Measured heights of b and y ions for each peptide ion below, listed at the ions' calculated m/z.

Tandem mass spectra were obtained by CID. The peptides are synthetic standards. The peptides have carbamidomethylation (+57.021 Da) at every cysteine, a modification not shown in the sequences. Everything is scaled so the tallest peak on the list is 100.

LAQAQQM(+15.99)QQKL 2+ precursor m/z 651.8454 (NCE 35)
Masse 185.128 Int. 1 <b2>
Masse 260.197 Int. 23 <y2>
Masse 313.187 Int. 17 <b3>
Masse 384.224 Int. 17 <b4>
Masse 388.255 Int. 7 <y3>
Masse 396.208 Int. 3 <y6++>
Masse 495.755 Int. 5 <y8++>
Masse 512.283 Int. 31 <b5>
Masse 516.314 Int. 14 <y4>
Masse 559.785 Int. 87 <y9++>
Masse 586.298 Int. 38 <b10++>
Masse 595.303 Int. 19 <y10++>
Masse 640.341 Int. 17 <b6>
Masse 663.349 Int. 28 <y5>
Masse 787.377 Int. 19 <b7>
Masse 791.408 Int. 35 <y6>
Masse 915.435 Int. 24 <b8>
Masse 919.467 Int. 38 <y7>
Masse 990.504 Int. 55 <y8>
Masse 1043.494 Int. 100 <b9>
Masse 1118.562 Int. 7 <y9>
Masse 1171.589 Int. 1 <b10>

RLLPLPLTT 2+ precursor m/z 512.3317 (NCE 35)
Masse 221.113 Int. 11 <y2>
Masse 345.737 Int. 5 <b6++>
Masse 383.277 Int. 16 <b3>
Masse 402.279 Int. 7 <b7++>
Masse 431.250 Int. 50 <y4>
Masse 452.803 Int. 100 <b8++>
Masse 593.413 Int. 65 <b5>
Masse 641.387 Int. 14 <y6>
Masse 803.550 Int. 32 <b7>
Masse 904.598 Int. 10 <b8>

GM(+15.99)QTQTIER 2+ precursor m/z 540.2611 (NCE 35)
Masse 175.119 Int. 7 <y1>
Masse 205.064 Int. 14 <b2>
Masse 304.162 Int. 32 <y2>
Masse 333.123 Int. 12 <b3>
Masse 374.203 Int. 2 <y6++>
Masse 417.246 Int. 21 <y3>
Masse 434.170 Int. 21 <b4>
Masse 438.233 Int. 20 <y7++>
Masse 511.750 Int. 100 <y8++>
Masse 518.293 Int. 58 <y4>
Masse 562.229 Int. 15 <b5>
Masse 646.352 Int. 37 <y5>
Masse 663.277 Int. 7 <b6>
Masse 747.400 Int. 40 <y6>
Masse 776.361 Int. 15 <b7>
Masse 875.458 Int. 63 <y7>
Masse 905.403 Int. 11 <b8>

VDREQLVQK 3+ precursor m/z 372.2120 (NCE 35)
Masse 147.113 Int. 3 <y1>
Masse 187.624 Int. 3 <y3++>
Masse 215.103 Int. 3 <b2>
Masse 244.166 Int. 2 <y4++>
Masse 250.627 Int. 2 <b4++>
Masse 275.171 Int. 3 <y2>
Masse 314.656 Int. 8 <b5++>
Masse 420.732 Int. 2 <b7++>
Masse 450.767 Int. 15 <y7++>
Masse 484.762 Int. 2 <b8++>
Masse 487.324 Int. 13 <y4>
Masse 500.246 Int. 12 <b4>
Masse 508.280 Int. 100 <y8++>
Masse 628.305 Int. 5 <b5>
Masse 741.389 Int. 3 <b6>

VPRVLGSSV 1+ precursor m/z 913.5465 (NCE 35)
Masse 353.230 Int. 5 <b3>
Masse 452.298 Int. 2 <b4>
Masse 462.256 Int. 1 <y5>
Masse 561.324 Int. 1 <y6>
Masse 565.382 Int. 2 <b5>
Masse 622.404 Int. 3 <b6>
Masse 709.436 Int. 3 <b7>
Masse 717.425 Int. 24 <y7>
Masse 796.468 Int. 14 <b8>
Masse 814.478 Int. 100 <y8>

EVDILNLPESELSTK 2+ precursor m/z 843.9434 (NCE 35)
Masse 344.145 Int. 4 <b3>
Masse 397.201 Int. 1 <y7++>
Masse 448.277 Int. 3 <y4>
Masse 457.229 Int. 7 <b4>
Masse 559.290 Int. 2 <y10++>
Masse 570.313 Int. 9 <b5>
Masse 577.319 Int. 3 <y5>
Masse 615.832 Int. 4 <y11++>
Masse 664.351 Int. 5 <y6>
Masse 672.374 Int. 2 <y12++>
Masse 684.356 Int. 9 <b6>
Masse 729.888 Int. 6 <y13++>
Masse 779.422 Int. 21 <y14++>
Masse 793.394 Int. 4 <y7>
Masse 797.440 Int. 32 <b7>
Masse 890.447 Int. 100 <y8>
Masse 1003.531 Int. 24 <y9>
Masse 1023.536 Int. 3 <b9>
Masse 1110.568 Int. 2 <b10>
Masse 1117.573 Int. 42 <y10>
Masse 1230.658 Int. 25 <y11>
Masse 1239.610 Int. 3 <b11>
Masse 1343.742 Int. 3 <y12>
Masse 1352.694 Int. 3 <b12>
Masse 1439.726 Int. 2 <b13>
Masse 1458.769 Int. 4 <y13>
Masse 1540.774 Int. 2 <b14>

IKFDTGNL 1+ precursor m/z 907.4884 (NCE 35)
Masse 303.166 Int. 2 <y3>
Masse 389.255 Int. 18 <b3>
Masse 404.214 Int. 9 <y4>
Masse 504.282 Int. 55 <b4>
Masse 519.241 Int. 9 <y5>
Masse 605.329 Int. 27 <b5>
Masse 662.351 Int. 36 <b6>
Masse 666.309 Int. 59 <y6>
Masse 776.394 Int. 100 <b7>
Masse 794.404 Int. 70 <y7>

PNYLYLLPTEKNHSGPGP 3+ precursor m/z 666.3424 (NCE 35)
Masse 212.103 Int. 11 <b2>
Masse 270.145 Int. 6 <y3>
Masse 327.166 Int. 3 <y4>
Masse 375.166 Int. 17 <b3>
Masse 397.201 Int. 6 <y8++>
Masse 414.198 Int. 6 <y5>
Masse 461.723 Int. 6 <y9++>
Masse 488.250 Int. 11 <b4>
Masse 512.246 Int. 6 <y10++>
Masse 551.257 Int. 9 <y6>
Masse 560.773 Int. 71 <y11++>
Masse 617.315 Int. 54 <y12++>
Masse 651.314 Int. 26 <b5>
Masse 673.857 Int. 6 <y13++>
Masse 723.885 Int. 6 <b12++>
Masse 755.388 Int. 94 <y14++>
Masse 764.398 Int. 26 <b6>
Masse 792.414 Int. 6 <b13++>
Masse 793.395 Int. 17 <y8>
Masse 811.930 Int. 63 <y15++>
Masse 835.930 Int. 14 <b14++>
Masse 864.441 Int. 9 <b15++>
Masse 877.482 Int. 23 <b7>
Masse 893.462 Int. 100 <y16++>
Masse 922.438 Int. 9 <y9>
Masse 941.478 Int. 40 <b17++>
Masse 950.484 Int. 29 <y17++>
Masse 974.535 Int. 6 <b8>
Masse 1023.485 Int. 3 <y10>
Masse 1075.582 Int. 3 <b9>
Masse 1120.538 Int. 20 <y11>
Masse 1204.625 Int. 3 <b10>

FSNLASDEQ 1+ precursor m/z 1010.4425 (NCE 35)
Masse 349.151 Int. 1 <b3>
Masse 391.146 Int. 2 <y3>
Masse 462.235 Int. 3 <b4>
Masse 478.178 Int. 8 <y4>
Masse 533.272 Int. 36 <b5>
Masse 549.215 Int. 31 <y5>
Masse 620.304 Int. 17 <b6>
Masse 662.299 Int. 19 <y6>
Masse 735.331 Int. 53 <b7>
Masse 776.342 Int. 26 <y7>
Masse 863.374 Int. 5 <y8>
Masse 864.373 Int. 100 <b8>

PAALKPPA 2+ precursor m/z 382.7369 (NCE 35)
Masse 169.097 Int. 47 <b2>
Masse 187.108 Int. 6 <y2>
Masse 240.134 Int. 22 <b3>
Masse 241.160 Int. 2 <b5++>
Masse 284.160 Int. 61 <y3>
Masse 289.687 Int. 2 <b6++>
Masse 338.213 Int. 19 <b7++>
Masse 353.218 Int. 17 <b4>
Masse 412.255 Int. 18 <y4>
Masse 481.313 Int. 8 <b5>
Masse 525.340 Int. 21 <y5>
Masse 578.366 Int. 4 <b6>
Masse 596.377 Int. 100 <y6>
Masse 667.414 Int. 32 <y7>